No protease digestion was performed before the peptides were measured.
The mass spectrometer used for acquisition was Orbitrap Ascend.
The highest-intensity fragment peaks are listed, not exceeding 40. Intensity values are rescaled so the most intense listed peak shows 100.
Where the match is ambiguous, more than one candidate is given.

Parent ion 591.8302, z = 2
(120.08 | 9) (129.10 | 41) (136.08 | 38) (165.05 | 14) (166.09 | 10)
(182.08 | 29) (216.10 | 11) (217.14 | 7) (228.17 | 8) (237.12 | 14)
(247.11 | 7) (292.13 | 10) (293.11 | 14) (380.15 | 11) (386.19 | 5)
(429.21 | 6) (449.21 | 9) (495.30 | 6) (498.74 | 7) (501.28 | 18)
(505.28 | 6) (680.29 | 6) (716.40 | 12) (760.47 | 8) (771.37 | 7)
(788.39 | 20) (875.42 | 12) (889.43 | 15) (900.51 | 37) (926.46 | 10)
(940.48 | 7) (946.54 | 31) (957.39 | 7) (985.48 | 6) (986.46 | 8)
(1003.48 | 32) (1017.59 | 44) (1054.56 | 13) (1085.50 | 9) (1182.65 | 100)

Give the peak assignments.
y1 (166.09), y2 (237.12), y8 (926.46), y9 (1054.56), b6 (760.47), b8 (946.54), b9 (1017.59), precursor (1182.65), Imm-F (120.08)

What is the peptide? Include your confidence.
KKFKEVGEAF 0.99
Probable co-eluting peptide: VKYNGPESQY (2+), giving y1 (182.08), b2 (228.17), b4 (505.28), y6 (680.29), b7 (788.39), b8 (875.42), y8 (957.39), b9 (1003.48), y9 (1085.50)